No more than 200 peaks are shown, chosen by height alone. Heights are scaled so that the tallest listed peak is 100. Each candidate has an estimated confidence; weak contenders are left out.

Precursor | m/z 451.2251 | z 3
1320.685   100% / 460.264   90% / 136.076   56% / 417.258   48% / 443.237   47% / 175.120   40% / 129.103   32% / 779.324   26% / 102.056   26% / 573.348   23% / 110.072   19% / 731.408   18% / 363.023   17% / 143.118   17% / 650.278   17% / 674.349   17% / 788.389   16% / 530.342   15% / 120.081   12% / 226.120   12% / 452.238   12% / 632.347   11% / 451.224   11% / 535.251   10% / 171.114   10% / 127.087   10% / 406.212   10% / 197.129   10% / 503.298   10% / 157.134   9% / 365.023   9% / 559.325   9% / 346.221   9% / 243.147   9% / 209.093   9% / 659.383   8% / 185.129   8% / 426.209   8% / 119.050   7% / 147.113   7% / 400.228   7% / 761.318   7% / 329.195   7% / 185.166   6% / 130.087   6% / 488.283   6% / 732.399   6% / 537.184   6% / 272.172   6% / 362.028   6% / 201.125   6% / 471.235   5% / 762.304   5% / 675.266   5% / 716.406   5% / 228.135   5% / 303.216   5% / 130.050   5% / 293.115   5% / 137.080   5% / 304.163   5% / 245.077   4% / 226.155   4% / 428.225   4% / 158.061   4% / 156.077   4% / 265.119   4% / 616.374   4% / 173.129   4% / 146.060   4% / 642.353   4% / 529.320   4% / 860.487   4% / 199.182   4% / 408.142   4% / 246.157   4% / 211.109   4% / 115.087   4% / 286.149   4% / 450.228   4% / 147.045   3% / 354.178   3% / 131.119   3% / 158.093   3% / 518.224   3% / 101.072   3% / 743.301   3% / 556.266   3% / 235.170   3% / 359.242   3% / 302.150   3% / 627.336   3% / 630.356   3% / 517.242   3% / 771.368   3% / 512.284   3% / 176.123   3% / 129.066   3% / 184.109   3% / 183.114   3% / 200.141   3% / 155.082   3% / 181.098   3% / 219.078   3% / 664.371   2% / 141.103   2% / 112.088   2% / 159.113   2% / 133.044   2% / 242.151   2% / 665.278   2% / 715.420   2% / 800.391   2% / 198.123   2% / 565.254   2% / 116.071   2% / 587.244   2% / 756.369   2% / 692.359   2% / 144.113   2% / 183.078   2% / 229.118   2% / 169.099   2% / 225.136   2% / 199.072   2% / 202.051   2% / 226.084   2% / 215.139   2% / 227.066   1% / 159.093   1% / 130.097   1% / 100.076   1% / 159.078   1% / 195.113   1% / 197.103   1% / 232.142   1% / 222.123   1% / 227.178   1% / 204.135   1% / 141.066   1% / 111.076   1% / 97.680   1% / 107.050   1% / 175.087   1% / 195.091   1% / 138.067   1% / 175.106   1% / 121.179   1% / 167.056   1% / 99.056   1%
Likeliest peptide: NKYEDEINK(carb)R - 90%
Mods: carbamylation on K9
Molecular formula: C56H90N18O21
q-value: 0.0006
Fragment assignments: 102.056 immonium E; 112.088 immonium R-NH3; 136.076 immonium Y; 137.080 immonium Y 13C; 158.093 y1-NH3; 175.120 y1; 176.123 y1 13C; 222.123 y3-NH3^2; 225.136 b2-H2O; 226.120 b2-NH3; 243.147 b2; 329.195 y2-NH3; 346.221 y2; 406.212 b3; 408.142 YED internal; 443.237 y3-NH3; 451.224 precursor^3; 460.264 y3; 517.242 b4-H2O; 518.224 b4-NH3; 535.251 b4; 537.184 YEDE internal; 573.348 y4; 650.278 b5; 761.318 b6-H2O; 779.324 b6; 800.391 y6-NH3

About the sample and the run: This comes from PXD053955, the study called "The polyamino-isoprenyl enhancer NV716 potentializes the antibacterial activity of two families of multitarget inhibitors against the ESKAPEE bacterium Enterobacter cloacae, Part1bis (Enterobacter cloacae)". Sample: Enterobacter cloacae. The sample: strain: ATCC 23355; material: cell lysate; extract: streptavidin enrichment of click-labelled proteins. Digest: trypsin. Instrument used: Q Exactive Plus. The peak lists were processed by MaxQuant, which moves fragments of known charge to their 1+ m/z.